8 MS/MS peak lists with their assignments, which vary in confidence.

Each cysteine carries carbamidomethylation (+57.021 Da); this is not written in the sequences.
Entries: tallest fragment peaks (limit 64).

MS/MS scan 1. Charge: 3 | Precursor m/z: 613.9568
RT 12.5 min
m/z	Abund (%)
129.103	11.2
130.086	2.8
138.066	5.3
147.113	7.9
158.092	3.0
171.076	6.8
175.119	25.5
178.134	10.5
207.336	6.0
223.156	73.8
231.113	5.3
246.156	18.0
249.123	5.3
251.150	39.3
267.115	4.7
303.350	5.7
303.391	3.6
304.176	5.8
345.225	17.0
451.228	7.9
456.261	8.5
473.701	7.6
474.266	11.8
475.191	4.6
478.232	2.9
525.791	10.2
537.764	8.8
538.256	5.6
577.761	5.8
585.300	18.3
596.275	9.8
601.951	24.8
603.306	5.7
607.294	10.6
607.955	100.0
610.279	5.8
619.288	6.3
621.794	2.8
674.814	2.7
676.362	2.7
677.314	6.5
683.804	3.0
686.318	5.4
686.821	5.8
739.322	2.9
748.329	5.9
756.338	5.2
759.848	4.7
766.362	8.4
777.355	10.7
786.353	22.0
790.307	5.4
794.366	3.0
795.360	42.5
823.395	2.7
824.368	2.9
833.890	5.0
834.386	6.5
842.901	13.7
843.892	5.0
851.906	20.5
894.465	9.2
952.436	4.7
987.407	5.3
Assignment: HIAEEADRKYEEVAR with an aluminium ion in place of three protons (+23.958 Da) (unlocalised) - probable
Neutral mass: 1838.849 Da
Annotated peaks: 158.092 = y1-NH3 | 175.119 = y1 | 223.156 = a2 | 246.156 = y2 | 251.150 = b2 | 304.176 = b3-H2O | 345.225 = y3 | 451.228 = b4 | 456.261 = y4-H2O | 473.701 = b8++ | 474.266 = y4 | 525.791 = y8++ | 585.300 = y5-H2O | 603.306 = y5 | 607.955 = precursor-H2O+++ | 610.279 = b10-H2O++ | 619.288 = b10++ | 621.794 = y10-H2O++ | 683.804 = b11++ | 686.318 = y11-H2O++ | 686.821 = y11-NH3++ | 739.322 = b12-H2O++ | 748.329 = b12++ | 759.848 = y12++ | 766.362 = y6 | 786.353 = y13-H2O++ | 790.307 = b7 | 795.360 = y13++ | 824.368 = b14-H2O++ | 842.901 = y14-H2O++ | 851.906 = y14++ | 894.465 = y7

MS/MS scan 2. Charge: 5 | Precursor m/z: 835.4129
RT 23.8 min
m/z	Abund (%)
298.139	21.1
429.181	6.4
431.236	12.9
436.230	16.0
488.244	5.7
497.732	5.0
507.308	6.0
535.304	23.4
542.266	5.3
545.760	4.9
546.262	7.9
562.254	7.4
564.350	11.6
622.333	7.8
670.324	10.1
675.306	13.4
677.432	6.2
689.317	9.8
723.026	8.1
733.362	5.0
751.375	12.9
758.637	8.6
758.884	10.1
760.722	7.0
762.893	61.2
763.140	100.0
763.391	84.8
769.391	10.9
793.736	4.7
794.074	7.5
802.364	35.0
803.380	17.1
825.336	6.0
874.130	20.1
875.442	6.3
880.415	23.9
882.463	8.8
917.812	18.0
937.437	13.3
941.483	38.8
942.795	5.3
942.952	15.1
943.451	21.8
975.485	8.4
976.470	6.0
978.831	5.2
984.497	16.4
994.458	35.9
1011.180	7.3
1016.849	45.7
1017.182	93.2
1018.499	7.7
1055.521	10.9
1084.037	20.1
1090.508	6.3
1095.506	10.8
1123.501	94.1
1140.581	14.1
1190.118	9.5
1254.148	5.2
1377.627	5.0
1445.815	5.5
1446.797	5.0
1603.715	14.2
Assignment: unassigned
Neutral mass: 4172.028 Da

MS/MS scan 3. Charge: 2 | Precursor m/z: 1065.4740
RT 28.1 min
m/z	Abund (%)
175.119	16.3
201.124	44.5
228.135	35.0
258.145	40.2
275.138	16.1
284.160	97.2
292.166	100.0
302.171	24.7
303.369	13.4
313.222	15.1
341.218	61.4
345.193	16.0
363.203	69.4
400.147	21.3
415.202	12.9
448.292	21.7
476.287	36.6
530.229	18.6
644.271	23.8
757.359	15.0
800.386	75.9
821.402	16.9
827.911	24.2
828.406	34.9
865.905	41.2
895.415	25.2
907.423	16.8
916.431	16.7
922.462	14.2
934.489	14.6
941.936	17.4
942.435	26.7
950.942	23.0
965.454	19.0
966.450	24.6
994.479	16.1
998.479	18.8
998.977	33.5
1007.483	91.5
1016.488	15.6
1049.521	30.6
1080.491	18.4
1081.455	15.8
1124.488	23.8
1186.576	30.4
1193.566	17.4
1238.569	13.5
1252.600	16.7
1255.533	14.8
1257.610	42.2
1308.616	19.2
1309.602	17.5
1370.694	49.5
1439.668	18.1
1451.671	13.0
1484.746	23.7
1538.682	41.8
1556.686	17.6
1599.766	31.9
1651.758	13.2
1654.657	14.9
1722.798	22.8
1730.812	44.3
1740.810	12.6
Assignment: YKAISEELDHALNDMTS[+79.9663]I - probable
Error: -2.5 ppm; Neutral mass: 2128.933 Da
Annotated peaks: 201.124 = y2-H3PO4 | 228.135 = LN internal | 275.138 = b2-NH3 | 292.166 = b2 | 302.171 = y3-H3PO4 | 313.222 = KAI internal | 345.193 = b3-H2O | 363.203 = b3 | 400.147 = y3 | 448.292 = a4 | 476.287 = b4 | 800.386 = b14++ | 821.402 = b7 | 865.905 = b15++ | 907.423 = b16-H2O++ | 916.431 = b16++ | 934.489 = b8 | 950.942 = b17-H3PO4++ | 1016.488 = precursor-H3PO4++ | 1049.521 = b9 | 1186.576 = b10 | 1257.610 = b11 | 1370.694 = b12 | 1484.746 = b13 | 1556.686 = y14-H3PO4 | 1599.766 = b14 | 1654.657 = y14 | 1730.812 = b15 | 1740.810 = y16-H3PO4

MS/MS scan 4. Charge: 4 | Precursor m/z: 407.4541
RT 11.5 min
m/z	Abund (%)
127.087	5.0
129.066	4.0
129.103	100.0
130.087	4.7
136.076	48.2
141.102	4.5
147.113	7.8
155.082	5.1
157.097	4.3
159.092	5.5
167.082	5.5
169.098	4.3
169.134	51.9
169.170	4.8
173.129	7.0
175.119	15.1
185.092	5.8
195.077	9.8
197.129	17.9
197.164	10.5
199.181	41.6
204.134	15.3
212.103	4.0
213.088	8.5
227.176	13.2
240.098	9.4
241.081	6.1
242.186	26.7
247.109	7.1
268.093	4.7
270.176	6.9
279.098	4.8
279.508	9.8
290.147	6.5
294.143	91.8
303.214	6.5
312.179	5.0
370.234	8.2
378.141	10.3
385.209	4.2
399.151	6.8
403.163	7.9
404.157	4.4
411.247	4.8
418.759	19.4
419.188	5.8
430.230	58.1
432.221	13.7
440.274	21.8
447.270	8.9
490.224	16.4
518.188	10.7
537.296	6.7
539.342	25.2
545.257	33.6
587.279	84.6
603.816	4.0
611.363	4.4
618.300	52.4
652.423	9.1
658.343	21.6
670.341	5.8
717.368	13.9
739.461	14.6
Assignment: QEYD[-18.0106]ESGPSIVHRK - possible; else QEYDE[-18.0106]SGPSIVHRK - unlikely; else QEYDES[-18.0106]GPSIVHRK - unlikely
The peaks do not settle the modification site.
Neutral mass: 1625.787 Da
Annotated peaks (first sequence): 129.103 = y1-H2O | 130.087 = y1-NH3 | 136.076 = imm. Y | 147.113 = y1 | 240.098 = b2-H2O | 241.081 = b2-NH3 | 270.176 = y4++ | 279.508 = y7+++ | 303.214 = y2 | 370.234 = y6++ | 403.163 = b3-H2O | 418.759 = y7++ | 440.274 = y3 | 447.270 = y8++ | 518.188 = b4 | 539.342 = y4 | 603.816 = y11++ | 652.423 = y5 | 739.461 = y6

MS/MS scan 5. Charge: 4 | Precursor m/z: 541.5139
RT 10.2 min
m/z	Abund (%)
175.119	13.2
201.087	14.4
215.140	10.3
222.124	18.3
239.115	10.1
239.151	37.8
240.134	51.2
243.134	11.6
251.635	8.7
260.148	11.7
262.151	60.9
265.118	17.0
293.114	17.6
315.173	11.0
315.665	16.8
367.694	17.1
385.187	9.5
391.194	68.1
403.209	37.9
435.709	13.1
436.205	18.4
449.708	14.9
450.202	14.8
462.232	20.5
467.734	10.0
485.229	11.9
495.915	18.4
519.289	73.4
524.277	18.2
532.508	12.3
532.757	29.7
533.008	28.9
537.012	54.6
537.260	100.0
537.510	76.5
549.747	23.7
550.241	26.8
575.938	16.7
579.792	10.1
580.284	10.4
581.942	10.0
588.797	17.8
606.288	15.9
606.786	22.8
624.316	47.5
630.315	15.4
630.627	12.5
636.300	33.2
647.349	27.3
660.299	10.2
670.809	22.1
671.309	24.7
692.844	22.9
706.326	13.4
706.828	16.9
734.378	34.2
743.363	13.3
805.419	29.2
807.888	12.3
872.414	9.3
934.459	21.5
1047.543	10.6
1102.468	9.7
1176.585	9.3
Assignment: QKCEETHAELEASQKESR via the M+3 peak - probable
Neutral mass: 2162.026 Da (M+3 peak)
Annotated peaks: 175.119 = y1 | 201.087 = AE internal | 215.140 = EL-CO internal | 239.115 = TH internal | 239.151 = b2-H2O | 240.134 = b2-NH3 | 243.134 = EL internal | 251.635 = y4-NH3++ | 260.148 = y4++ | 262.151 = y2 | 315.173 = y5-H2O++ | 315.665 = y5-NH3++ | 367.694 = y6++ | 391.194 = y3 | 403.209 = y7++ | 462.232 = y12+++ | 467.734 = y8++ | 495.915 = y13+++ | 519.289 = y4 | 524.277 = y9++ | 579.792 = y10-H2O++ | 580.284 = y10-NH3++ | 581.942 = y15+++ | 588.797 = y10++ | 624.316 = y11++ | 630.315 = y5-NH3 | 647.349 = y5 | 692.844 = y12++ | 734.378 = y6 | 743.363 = y13++ | 805.419 = y7 | 807.888 = y14++ | 872.414 = y15++ | 934.459 = y8 | 1047.543 = y9 | 1176.585 = y10

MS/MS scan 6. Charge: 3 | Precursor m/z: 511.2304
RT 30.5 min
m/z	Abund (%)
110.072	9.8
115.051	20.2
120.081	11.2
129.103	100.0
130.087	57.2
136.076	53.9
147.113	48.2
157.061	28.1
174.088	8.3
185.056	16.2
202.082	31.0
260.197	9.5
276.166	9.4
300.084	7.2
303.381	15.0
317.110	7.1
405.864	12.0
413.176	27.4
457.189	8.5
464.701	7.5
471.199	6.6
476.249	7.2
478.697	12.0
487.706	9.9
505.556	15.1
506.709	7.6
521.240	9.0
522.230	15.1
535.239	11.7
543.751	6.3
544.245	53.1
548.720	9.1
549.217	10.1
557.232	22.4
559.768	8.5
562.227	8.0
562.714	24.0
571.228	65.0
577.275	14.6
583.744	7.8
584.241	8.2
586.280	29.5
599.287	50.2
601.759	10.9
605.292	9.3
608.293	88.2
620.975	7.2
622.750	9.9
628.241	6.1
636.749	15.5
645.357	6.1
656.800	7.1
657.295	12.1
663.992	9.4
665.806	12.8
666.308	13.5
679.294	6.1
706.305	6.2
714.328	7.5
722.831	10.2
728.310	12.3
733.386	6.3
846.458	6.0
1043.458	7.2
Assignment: SNDPVATAFAEMLK with a calcium ion in place of two protons (+37.947 Da) (unlocalised) - possible
Neutral mass: 1530.669 Da
Annotated peaks: 120.081 = imm. F | 129.103 = y1-H2O | 130.087 = y1-NH3 | 147.113 = y1 | 174.088 = a2 | 185.056 = b2-NH3 | 202.082 = b2 | 260.197 = y2 | 300.084 = b3-NH3 | 317.110 = b3 | 405.864 = y11+++ | 505.556 = precursor-NH3+++ | 559.768 = y10++ | 599.287 = y11-H2O++ | 608.293 = y11++ | 656.800 = y12-H2O++ | 657.295 = y12-NH3++ | 665.806 = y12++ | 666.308 = y12++ isotope | 722.831 = y13++

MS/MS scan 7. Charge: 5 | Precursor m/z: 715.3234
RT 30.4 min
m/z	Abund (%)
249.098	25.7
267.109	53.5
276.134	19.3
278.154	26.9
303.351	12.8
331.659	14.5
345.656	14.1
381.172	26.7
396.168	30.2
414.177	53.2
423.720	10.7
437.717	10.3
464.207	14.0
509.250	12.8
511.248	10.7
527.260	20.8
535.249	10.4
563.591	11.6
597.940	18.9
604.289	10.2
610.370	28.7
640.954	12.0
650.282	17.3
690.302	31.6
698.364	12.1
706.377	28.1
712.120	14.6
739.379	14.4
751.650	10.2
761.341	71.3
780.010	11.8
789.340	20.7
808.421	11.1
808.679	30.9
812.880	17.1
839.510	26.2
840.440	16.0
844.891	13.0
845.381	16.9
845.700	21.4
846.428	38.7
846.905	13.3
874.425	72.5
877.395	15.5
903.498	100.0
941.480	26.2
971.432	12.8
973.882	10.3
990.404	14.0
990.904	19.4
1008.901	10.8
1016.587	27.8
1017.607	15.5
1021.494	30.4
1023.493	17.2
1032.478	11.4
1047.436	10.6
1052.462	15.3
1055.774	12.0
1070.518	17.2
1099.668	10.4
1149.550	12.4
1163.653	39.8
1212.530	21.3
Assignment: unknown
Neutral mass: 3571.581 Da

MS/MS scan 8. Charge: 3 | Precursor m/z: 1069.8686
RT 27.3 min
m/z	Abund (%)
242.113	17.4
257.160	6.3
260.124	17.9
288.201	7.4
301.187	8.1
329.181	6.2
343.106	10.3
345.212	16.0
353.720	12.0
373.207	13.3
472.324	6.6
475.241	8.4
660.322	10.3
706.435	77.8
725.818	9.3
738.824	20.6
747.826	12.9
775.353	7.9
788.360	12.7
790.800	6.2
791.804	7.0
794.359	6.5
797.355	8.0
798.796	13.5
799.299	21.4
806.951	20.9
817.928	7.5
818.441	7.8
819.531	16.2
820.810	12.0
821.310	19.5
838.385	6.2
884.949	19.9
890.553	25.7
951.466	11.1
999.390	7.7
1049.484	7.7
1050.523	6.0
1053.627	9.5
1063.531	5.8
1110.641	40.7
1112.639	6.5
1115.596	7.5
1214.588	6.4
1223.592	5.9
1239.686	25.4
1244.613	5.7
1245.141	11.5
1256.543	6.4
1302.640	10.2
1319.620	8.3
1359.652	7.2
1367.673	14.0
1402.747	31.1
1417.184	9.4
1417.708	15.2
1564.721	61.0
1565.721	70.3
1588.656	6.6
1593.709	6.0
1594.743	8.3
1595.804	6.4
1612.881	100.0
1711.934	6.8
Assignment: TTGIVMDSGDGVTHTVPIYEGYALPHAILR + an aluminium ion in place of three protons (+23.958 Da) (site open) - possible
Neutral mass: 3206.584 Da
Annotated peaks: 242.113 = b3-H2O | 260.124 = b3 | 288.201 = y2 | 345.212 = y6-NH3++ | 353.720 = y6++ | 373.207 = b4 | 472.324 = y4 | 706.435 = y6 | 806.951 = y14++ | 819.531 = y7 | 890.553 = y8 | 1049.484 = b20++ | 1053.627 = y9 | 1110.641 = y10 | 1239.686 = y11 | 1402.747 = y12 | 1612.881 = y14 | 1711.934 = y15

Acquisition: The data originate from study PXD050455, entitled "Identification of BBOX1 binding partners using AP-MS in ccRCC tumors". In terms of species, the sample is from Homo sapiens. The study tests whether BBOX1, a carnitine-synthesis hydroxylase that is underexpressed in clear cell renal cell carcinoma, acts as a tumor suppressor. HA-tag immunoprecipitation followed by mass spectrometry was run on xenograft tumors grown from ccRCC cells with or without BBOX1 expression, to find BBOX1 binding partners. The sample: material: cell-derived xenograft tumor; extract: HA-agarose immunoprecipitate, tryptic digest. Cleaved with trypsin. MS/MS on Q Exactive HF, fragmentation by HCD.